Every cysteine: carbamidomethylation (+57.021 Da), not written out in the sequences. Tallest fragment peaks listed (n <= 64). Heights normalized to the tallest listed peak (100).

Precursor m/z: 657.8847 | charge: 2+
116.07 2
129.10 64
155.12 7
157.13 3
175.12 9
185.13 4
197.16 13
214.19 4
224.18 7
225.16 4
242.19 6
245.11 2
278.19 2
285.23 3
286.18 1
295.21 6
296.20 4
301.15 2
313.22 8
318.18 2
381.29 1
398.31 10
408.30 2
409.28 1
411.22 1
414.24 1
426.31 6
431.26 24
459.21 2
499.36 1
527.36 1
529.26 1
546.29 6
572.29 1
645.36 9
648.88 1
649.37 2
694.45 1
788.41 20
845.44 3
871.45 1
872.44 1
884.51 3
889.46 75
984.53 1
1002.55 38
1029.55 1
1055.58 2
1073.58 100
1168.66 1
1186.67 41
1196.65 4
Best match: KLAITE(me)VDLE(me)R [90%]
Calculated mass: 1313.7555 Da | Intensity explained: 81% | Cleavages seen: 10 of 10 | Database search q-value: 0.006
Annotated peaks:
116.07 2 ?
129.10 64 ?
155.12 7 ?
157.13 3 int. LA-CO
175.12 9 y1
185.13 4 int. LA
197.16 13 ?
214.19 4 a2
224.18 7 b2-H2O
225.16 4 b2-NH3
242.19 6 b2
245.11 2 int. TE(me)
278.19 2 ?
285.23 3 a3
286.18 1 int. AIT
295.21 6 b3-H2O
296.20 4 b3-NH3
301.15 2 y2-NH3
313.22 8 b3
318.18 2 y2
381.29 1 ?
398.31 10 a4
408.30 2 b4-H2O
409.28 1 b4-NH3
411.22 1 ?
414.24 1 y3-NH3
426.31 6 b4
431.26 24 y3
459.21 2 int. TE(me)VD
499.36 1 a5
527.36 1 b5
529.26 1 y4-NH3
546.29 6 y4
572.29 1 ?
645.36 9 y5
648.88 1 precursor-H2O²⁺
649.37 2 precursor-NH3²⁺
694.45 1 ?
788.41 20 y6
845.44 3 ?
871.45 1 y7-H2O
872.44 1 y7-NH3
884.51 3 b8
889.46 75 y7
984.53 1 y8-H2O
1002.55 38 y8
1029.55 1 ?
1055.58 2 y9-H2O
1073.58 100 y9
1168.66 1 y10-H2O
1186.67 41 y10
1196.65 4 ?

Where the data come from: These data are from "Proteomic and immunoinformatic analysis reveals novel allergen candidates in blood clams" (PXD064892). Digestion was done with trypsin. Note that the instrument was Orbitrap Exploris 240.